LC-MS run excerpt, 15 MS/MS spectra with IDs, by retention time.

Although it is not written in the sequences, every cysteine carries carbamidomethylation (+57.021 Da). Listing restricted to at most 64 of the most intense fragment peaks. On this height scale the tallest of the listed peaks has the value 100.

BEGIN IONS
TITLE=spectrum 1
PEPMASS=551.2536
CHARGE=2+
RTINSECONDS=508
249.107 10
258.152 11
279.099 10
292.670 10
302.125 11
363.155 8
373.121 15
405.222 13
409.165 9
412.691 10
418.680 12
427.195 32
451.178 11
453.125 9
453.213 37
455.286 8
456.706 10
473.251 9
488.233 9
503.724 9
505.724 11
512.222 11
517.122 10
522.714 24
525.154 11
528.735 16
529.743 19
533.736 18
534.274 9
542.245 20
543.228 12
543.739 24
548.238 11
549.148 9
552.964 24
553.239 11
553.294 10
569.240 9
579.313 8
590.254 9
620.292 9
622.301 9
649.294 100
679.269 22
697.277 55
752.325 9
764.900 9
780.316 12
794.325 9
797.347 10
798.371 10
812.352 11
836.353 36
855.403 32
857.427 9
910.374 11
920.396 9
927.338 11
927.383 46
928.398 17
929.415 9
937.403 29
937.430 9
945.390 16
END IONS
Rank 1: FTREDYDR
Assignment confidence: almost certain, 98%
Molecular formula: C47H68N14O17
Matched intensity: 43%
Precursor neutral mass: 1100.493 Da
Fragment ions:
279.099 internal DY
405.222 b3
418.680 y6-NH3^2
427.195 y6^2
453.213 y3
534.274 b4
542.245 parent-H2O^2
649.294 b5
679.269 y5-H2O
697.277 y5
812.352 b6
836.353 y6-NH3
910.374 b7-NH3
927.383 b7
937.403 y7-NH3

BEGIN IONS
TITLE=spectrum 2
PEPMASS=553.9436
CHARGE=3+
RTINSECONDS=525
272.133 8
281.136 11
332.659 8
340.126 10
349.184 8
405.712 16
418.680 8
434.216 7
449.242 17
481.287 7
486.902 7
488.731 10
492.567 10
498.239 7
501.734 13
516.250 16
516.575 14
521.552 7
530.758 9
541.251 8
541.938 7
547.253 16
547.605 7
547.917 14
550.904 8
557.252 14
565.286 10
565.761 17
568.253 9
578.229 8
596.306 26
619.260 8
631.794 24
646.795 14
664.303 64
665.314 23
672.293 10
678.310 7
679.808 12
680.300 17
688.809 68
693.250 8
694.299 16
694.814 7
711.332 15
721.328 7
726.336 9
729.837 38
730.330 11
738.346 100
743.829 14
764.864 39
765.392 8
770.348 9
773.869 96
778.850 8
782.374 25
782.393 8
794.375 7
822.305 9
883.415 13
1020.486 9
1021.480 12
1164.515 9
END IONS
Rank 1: IAVNNQHTADFHHR
Assignment confidence: almost certain, 99%
Molecular formula: C71H106N26O21
Matched intensity: 54%
Precursor neutral mass: 1658.809 Da
Fragment ions:
449.242 y3
492.567 y12^3
501.734 y8-H2O^2
516.250 y13^3
565.761 y9-H2O^2
596.306 y4
631.794 y10^2
679.808 y11-H2O^2
680.300 y11-NH3^2
688.809 y11^2
694.299 y5-NH3
711.332 y5
729.837 y12-NH3^2
738.346 y12^2
764.864 y13-H2O^2
773.869 y13^2
782.374 y6
883.415 y7
1020.486 y8

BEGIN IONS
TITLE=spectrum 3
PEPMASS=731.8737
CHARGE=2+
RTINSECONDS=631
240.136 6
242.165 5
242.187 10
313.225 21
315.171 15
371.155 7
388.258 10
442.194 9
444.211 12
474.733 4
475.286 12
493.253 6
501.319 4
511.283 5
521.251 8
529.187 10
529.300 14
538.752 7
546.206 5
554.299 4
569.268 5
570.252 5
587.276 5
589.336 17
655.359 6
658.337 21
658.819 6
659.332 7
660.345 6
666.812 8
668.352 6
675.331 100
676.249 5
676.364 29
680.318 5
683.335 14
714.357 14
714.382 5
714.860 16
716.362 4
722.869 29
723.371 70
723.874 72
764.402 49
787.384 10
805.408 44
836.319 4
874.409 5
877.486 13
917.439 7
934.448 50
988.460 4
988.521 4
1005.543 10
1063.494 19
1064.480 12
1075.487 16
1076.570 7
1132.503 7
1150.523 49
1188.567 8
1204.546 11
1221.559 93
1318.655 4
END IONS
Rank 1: LKASEEESNSLQK
Assignment confidence: almost certain, 99%
Molecular formula: C60H103N17O25
Matched intensity: 71%
Precursor neutral mass: 1461.733 Da
Fragment ions:
242.187 b2
313.225 b3
388.258 y3
475.286 y4
511.283 b5-H2O
529.300 b5
589.336 y5
658.337 b6
658.819 b12^2
659.332 y6-NH3
666.812 y12-NH3^2
675.331 y12^2
676.364 y6
722.869 parent-H2O^2
723.371 parent-NH3^2
723.874 parent-NH3^2 M+1
787.384 b7
805.408 y7
874.409 b8
934.448 y8
988.460 b9
1063.494 y9
1075.487 b10
1132.503 y10-H2O
1150.523 y10
1188.567 b11
1204.546 y11-NH3
1221.559 y11

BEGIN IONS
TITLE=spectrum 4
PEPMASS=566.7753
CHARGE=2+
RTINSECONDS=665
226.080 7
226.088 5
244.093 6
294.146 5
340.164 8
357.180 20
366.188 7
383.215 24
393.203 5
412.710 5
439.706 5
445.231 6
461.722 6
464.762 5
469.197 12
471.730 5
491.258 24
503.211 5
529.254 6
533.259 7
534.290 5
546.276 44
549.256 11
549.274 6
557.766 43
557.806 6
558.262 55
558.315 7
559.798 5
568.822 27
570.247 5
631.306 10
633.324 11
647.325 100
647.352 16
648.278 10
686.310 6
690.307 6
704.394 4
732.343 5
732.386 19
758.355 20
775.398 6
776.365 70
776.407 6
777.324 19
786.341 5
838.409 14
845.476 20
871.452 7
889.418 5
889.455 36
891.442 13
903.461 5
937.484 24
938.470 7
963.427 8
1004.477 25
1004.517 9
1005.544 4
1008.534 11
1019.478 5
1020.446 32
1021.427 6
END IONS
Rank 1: QDLETYHAR
Assignment confidence: almost certain, 99%
Molecular formula: C48H73N15O17
Matched intensity: 53%
Precursor neutral mass: 1131.536 Da
Fragment ions:
226.080 b2-H2O
244.093 b2
357.180 b3
366.188 y3-NH3
383.215 y3
445.231 y7^2
469.197 b4-NH3
529.254 y4-NH3
546.276 y4
557.766 parent-H2O^2
558.262 parent-NH3^2
570.247 b5-NH3
647.325 y5
758.355 y6-H2O
776.365 y6
871.452 y7-H2O
889.455 y7
1004.477 y8

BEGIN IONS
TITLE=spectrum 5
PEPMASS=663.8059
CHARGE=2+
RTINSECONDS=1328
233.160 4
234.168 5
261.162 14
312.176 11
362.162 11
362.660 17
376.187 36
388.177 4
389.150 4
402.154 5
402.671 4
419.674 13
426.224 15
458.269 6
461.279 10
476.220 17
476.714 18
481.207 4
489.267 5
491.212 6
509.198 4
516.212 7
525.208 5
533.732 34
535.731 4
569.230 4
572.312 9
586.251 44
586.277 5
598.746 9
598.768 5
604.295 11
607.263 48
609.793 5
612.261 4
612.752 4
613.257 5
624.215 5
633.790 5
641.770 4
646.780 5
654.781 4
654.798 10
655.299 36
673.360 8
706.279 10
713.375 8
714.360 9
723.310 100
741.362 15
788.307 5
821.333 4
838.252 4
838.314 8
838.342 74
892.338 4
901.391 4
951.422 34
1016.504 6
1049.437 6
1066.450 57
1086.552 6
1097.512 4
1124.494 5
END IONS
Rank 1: LFDLDHCNHR
Assignment confidence: almost certain, 99%
Molecular formula: C56H83N19O17S
Matched intensity: 76%
Precursor neutral mass: 1325.597 Da
Fragment ions:
261.162 b2
312.176 y2
362.162 y5^2
376.187 b3
419.674 y6^2
426.224 y3
461.279 a4
476.220 y7^2
481.207 internal DLDH
489.267 b4
491.212 internal FDLD
525.208 y8-NH3^2
533.732 y8^2
569.230 y4-NH3
586.251 y4
586.277 b5-H2O
598.746 y9-NH3^2
604.295 b5
607.263 y9^2
654.798 parent-H2O^2
655.299 parent-NH3^2
706.279 y5-NH3
723.310 y5
741.362 b6
838.342 y6
901.391 b7
951.422 y7
1049.437 y8-NH3
1066.450 y8

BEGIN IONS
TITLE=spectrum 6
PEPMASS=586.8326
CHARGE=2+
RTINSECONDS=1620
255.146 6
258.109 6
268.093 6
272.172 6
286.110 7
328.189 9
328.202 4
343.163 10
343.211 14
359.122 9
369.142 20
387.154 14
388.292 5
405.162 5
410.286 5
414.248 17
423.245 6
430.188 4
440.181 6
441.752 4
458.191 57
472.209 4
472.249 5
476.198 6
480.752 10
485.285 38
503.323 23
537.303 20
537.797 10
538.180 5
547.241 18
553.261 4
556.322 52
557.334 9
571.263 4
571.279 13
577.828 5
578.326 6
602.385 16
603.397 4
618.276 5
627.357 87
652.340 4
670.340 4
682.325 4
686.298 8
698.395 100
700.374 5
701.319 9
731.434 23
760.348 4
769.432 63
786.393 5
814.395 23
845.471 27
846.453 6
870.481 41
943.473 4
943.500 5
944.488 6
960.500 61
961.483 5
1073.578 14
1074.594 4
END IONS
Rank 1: VLDNEVDKIK
Assignment confidence: almost certain, 99%
Molecular formula: C51H89N13O18
Matched intensity: 34%
Precursor neutral mass: 1171.651 Da
Fragment ions:
328.189 b3
343.163 internal LDN
359.122 internal DNE
388.292 y3
423.245 y7^2
458.191 internal DNEV
472.249 y8-NH3^2
480.752 y8^2
503.323 y4
537.303 y9^2
553.261 b5-H2O
571.279 b5
577.828 parent-H2O^2
578.326 parent-NH3^2
602.385 y5
652.340 b6-H2O
670.340 b6
731.434 y6
845.471 y7
943.473 y8-NH3
960.500 y8
1073.578 y9

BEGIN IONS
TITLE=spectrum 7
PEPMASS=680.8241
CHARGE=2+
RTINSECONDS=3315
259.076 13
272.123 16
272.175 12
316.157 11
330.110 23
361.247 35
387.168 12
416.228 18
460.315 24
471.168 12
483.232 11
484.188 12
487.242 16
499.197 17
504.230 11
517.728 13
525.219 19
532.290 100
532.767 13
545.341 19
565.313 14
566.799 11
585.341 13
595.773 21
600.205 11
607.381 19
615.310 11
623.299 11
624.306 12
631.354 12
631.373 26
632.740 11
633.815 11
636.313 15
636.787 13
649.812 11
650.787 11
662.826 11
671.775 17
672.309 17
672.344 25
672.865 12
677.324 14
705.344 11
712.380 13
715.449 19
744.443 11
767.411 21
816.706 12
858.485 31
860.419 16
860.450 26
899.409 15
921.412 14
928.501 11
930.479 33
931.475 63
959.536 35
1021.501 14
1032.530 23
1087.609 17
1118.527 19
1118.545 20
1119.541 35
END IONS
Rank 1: NQGMYCFVTLK
Assignment confidence: highly likely, 90%
Molecular formula: C60H93N15O17S2
Matched intensity: 14%
Precursor neutral mass: 1359.634 Da
Fragment ions:
361.247 y3
460.315 y4
607.381 y5
672.309 parent-NH3^2
767.411 y6
930.479 y7
1118.545 y9

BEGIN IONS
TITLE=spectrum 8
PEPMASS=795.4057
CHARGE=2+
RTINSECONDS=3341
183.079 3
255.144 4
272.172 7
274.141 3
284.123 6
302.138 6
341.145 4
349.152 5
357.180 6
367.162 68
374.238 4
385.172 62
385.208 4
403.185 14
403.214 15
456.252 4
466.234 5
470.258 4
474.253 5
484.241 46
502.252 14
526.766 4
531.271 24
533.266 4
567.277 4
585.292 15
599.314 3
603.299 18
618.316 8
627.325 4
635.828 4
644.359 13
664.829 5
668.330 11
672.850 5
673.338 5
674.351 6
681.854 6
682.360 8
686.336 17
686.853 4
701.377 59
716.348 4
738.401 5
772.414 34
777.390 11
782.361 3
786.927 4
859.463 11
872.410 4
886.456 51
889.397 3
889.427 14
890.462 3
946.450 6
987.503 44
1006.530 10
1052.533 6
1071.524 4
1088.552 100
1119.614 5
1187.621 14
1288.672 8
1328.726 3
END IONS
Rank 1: (ac)-SATTVTTNAGIQMPR
Assignment confidence: almost certain, 99%
Molecular formula: C65H112N20O24S
Matched intensity: 72%
Precursor neutral mass: 1588.797 Da
Fragment ions:
183.079 b2-H2O
255.144 y2-NH3
272.172 y2
274.141 a3
284.123 b3-H2O
302.138 b3
385.172 b4-H2O
403.185 b4
403.214 y3
474.253 a5
484.241 b5-H2O
502.252 b5
531.271 y4
585.292 b6-H2O
603.299 b6
627.325 y5-NH3
635.828 y12-H2O^2
644.359 y5
686.336 b7-H2O
686.853 y13-NH3^2
701.377 y6
772.414 y7
886.456 y8
889.427 b9
946.450 b10
987.503 y9
1071.524 y10-NH3
1088.552 y10
1187.621 y11
1288.672 y12

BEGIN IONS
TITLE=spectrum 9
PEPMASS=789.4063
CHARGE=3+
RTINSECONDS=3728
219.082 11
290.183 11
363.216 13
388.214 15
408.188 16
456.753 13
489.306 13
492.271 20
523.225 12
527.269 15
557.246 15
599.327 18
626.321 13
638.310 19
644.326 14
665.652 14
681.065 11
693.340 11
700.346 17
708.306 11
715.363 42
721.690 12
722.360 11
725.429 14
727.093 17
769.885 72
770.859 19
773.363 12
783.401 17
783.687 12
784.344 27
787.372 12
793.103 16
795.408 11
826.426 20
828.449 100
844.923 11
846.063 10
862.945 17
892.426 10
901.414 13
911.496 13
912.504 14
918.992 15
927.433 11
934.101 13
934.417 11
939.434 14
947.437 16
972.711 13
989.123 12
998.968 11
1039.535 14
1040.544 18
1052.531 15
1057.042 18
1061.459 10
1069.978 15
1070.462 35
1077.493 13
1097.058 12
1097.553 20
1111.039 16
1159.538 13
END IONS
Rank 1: KDTGELALPGGMVDAGEHVSAAIK
Assignment confidence: highly likely, 90%
Molecular formula: C101H168N28O35S
Matched intensity: 36%
Precursor neutral mass: 2365.197 Da
Fragment ions:
363.216 y7^2
489.306 y5
626.321 b6-H2O
644.326 b6
715.363 b7
725.429 y7
769.885 y16^2
783.401 parent-H2O^3
826.426 y17^2
828.449 b8
911.496 y9
912.504 y9 M+1
1039.535 b11
1097.553 y11
1111.039 y23-NH3^2

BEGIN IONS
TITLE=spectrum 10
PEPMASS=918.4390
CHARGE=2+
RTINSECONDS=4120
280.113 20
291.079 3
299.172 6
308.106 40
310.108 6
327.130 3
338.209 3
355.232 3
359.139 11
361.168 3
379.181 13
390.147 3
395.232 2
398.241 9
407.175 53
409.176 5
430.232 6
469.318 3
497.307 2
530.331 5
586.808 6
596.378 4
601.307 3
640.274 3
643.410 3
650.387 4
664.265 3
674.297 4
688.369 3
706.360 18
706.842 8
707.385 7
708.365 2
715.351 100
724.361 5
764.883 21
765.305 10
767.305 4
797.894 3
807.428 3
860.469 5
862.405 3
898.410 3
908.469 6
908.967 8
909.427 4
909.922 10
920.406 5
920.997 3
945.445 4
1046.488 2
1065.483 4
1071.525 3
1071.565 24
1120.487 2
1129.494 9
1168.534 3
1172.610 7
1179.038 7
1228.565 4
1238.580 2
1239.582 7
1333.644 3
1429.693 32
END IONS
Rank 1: CFVPCTPNGCIELIR
Assignment confidence: almost certain, 99%
Molecular formula: C78H126N22O23S3
Matched intensity: 65%
Precursor neutral mass: 1834.863 Da
Fragment ions:
280.113 a2
308.106 b2
359.139 internal PCT
379.181 a3
407.175 b3
530.331 y4
586.808 y10^2
643.410 y5
664.265 b5
706.842 y12-NH3^2
715.351 y12^2
764.883 y13^2
765.305 b6
860.469 y7
909.427 parent-H2O^2
909.922 parent-NH3^2
1071.565 y9
1172.610 y10
1429.693 y12

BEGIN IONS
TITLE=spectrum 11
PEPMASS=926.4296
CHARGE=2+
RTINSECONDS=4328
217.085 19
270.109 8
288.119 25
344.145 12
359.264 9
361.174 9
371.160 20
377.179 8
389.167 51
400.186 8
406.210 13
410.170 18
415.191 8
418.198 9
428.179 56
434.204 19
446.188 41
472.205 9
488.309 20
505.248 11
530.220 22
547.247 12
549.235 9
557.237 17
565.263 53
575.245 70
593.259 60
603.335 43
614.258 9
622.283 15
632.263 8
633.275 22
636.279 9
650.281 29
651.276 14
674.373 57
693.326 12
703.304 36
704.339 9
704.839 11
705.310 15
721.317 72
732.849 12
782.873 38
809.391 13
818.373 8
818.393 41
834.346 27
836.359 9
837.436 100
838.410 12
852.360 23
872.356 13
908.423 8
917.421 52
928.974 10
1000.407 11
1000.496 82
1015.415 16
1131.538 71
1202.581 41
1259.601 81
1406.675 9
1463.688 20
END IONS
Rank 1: SEATGFGAMYYADEVLK
Assignment confidence: almost certain, 99%
Molecular formula: C83H122N18O28S
Matched intensity: 80%
Precursor neutral mass: 1850.845 Da
Fragment ions:
217.085 b2
270.109 b3-H2O
288.119 b3
344.145 internal DEV
359.264 y3
361.174 a4
371.160 b4-H2O
389.167 b4
428.179 b5-H2O
446.188 b5
488.309 y4
565.263 a6
575.245 b6-H2O
593.259 b6
603.335 y5
622.283 a7
632.263 b7-H2O
650.281 b7
674.373 y6
693.326 a8
703.304 b8-H2O
721.317 b8
782.873 y14^2
809.391 y15-H2O^2
818.393 y15^2
834.346 b9-H2O
837.436 y7
852.360 b9
917.421 parent-H2O^2
1000.496 y8
1015.415 b10
1131.538 y9
1202.581 y10
1259.601 y11
1406.675 y12
1463.688 y13

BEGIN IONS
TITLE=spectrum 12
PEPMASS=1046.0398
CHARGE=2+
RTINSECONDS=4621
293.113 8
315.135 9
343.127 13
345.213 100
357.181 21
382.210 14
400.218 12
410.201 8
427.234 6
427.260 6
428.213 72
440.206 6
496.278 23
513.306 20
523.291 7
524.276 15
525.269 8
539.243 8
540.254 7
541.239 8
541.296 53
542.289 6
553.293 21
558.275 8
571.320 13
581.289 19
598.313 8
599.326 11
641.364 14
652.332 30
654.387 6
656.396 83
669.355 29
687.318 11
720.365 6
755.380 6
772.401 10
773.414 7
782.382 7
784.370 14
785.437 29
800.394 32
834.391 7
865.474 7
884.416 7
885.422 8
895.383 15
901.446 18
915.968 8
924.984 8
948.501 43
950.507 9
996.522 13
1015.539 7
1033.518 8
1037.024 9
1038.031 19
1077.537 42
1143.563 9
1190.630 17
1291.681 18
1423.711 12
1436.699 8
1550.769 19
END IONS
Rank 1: LENALGAMTLEYEPTIPTK
Assignment confidence: almost certain, 99%
Molecular formula: C93H151N21O31S
Matched intensity: 71%
Precursor neutral mass: 2090.065 Da
Fragment ions:
293.113 internal EY
345.213 y3
357.181 b3
400.218 a4
410.201 b4-H2O
428.213 b4
513.306 a5
523.291 b5-H2O
524.276 b5-NH3
541.296 b5
581.289 b6-NH3
598.313 b6
641.364 a7
652.332 b7-NH3
656.396 y6
669.355 b7
772.401 a8
782.382 b8-H2O
785.437 y7
800.394 b8
884.416 b9-NH3
901.446 b9
915.968 y17-H2O^2
924.984 y17^2
948.501 y8
996.522 b10-H2O
1037.024 parent-H2O^2
1077.537 y9
1143.563 b11
1190.630 y10
1291.681 y11
1550.769 y14

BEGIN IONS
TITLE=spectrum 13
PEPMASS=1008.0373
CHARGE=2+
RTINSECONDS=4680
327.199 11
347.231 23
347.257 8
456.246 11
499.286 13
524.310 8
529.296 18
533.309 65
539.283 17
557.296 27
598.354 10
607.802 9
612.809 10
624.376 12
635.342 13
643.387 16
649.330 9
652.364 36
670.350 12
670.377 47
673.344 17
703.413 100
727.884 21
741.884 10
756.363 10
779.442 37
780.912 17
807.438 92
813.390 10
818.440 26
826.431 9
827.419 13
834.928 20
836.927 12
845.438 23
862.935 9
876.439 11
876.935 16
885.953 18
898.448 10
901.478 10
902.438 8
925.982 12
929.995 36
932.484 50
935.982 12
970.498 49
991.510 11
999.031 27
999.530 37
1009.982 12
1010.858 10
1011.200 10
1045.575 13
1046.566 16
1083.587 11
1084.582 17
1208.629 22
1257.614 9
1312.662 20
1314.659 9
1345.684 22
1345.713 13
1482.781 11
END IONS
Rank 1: GVGIETLHYLNDGLWTVK
Assignment confidence: almost certain, 99%
Molecular formula: C93H143N23O27
Matched intensity: 69%
Precursor neutral mass: 2014.060 Da
Fragment ions:
327.199 b4
347.231 y3
456.246 b5
529.296 a6
533.309 y4
539.283 b6-H2O
557.296 b6
652.364 b7-H2O
670.377 b7
673.344 y11^2
703.413 y6
741.884 b14^2
779.442 a8
807.438 b8
818.440 y7
834.928 b15^2
876.439 b16-H2O^2
876.935 b16-NH3^2
901.478 y15^2
925.982 b17-H2O^2
929.995 y16^2
932.484 y8
970.498 b9
999.031 parent-H2O^2
999.530 parent-NH3^2
1045.575 y9
1083.587 b10
1208.629 y10
1312.662 b12
1345.684 y11
1482.781 b14

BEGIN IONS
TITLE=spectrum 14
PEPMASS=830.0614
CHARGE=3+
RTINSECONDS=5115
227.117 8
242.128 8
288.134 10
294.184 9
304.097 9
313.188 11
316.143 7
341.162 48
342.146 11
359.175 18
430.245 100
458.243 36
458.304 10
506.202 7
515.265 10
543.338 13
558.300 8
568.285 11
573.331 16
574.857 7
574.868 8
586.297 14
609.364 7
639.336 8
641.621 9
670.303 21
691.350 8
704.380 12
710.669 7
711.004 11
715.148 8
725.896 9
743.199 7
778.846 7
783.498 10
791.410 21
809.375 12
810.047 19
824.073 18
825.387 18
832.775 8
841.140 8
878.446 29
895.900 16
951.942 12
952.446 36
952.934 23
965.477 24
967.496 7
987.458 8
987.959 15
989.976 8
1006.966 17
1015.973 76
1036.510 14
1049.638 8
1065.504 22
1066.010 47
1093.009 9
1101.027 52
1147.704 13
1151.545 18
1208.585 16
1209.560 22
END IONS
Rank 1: WTAVGALSSFMENGGNGEHLPWK
Assignment confidence: highly likely, 90%
Molecular formula: C112H162N30O33S
Matched intensity: 55%
Precursor neutral mass: 2487.162 Da
Fragment ions:
288.134 b2
341.162 b3-H2O
359.175 b3
430.245 y3
458.243 b4
515.265 b5
543.338 y4
558.300 a6
568.285 b6-H2O
586.297 b6
710.669 y20^3
711.004 y20^3 M+1
791.410 y6-H2O
824.073 parent-H2O^3
951.942 y17^2
987.458 y18^2
987.959 y18^2 M+1
1006.966 y19-H2O^2
1015.973 y19^2
1065.504 y20^2
1066.010 y20^2 M+1
1101.027 y21^2
1151.545 b11
1208.585 y11

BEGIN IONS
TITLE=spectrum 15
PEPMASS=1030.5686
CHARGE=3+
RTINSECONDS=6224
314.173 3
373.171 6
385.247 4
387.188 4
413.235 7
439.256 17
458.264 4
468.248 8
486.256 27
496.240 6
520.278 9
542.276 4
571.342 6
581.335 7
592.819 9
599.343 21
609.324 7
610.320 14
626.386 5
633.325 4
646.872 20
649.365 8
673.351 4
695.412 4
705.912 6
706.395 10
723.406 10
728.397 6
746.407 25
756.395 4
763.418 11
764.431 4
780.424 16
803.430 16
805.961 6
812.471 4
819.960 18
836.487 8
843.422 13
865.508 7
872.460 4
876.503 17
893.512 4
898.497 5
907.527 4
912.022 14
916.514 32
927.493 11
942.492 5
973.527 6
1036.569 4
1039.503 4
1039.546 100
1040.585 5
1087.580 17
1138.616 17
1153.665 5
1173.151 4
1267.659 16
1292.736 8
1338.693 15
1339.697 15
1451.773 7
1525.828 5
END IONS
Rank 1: LSEGVIFGIGNPLLDIIAEVPVSFLEGYK
Assignment confidence: almost certain, 99%
Molecular formula: C146H229N31O42
Matched intensity: 62%
Precursor neutral mass: 3088.684 Da
Fragment ions:
314.173 internal IAE
373.171 internal SEGV
387.188 b4
439.256 internal PLLD
458.264 a5
468.248 b5-H2O
486.256 b5
496.240 y4
520.278 y9^2
571.342 a6
581.335 b6-H2O
599.343 b6
609.324 y5
673.351 internal PVSFLE
728.397 b7-H2O
746.407 b7
756.395 y6
803.430 b8
843.422 y7
898.497 b9-H2O
916.514 b9
942.492 y8
973.527 b10
1039.546 y9
1087.580 b11
1138.616 y10
1267.659 y11
1338.693 y12
1339.697 y12 M+1
1451.773 y13
1525.828 b15
Likely interfering peptide: VVSVIGAVVDVQFDEQLPPILNALQVDGR (3+), giving b4 385.247, b7 626.386, y8 872.460, y12 1292.736

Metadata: The sample is from Adineta vaga. Recorded for this sample: material: whole animal soluble protein extract. Digest: trypsin. The instrument was timsTOF Pro.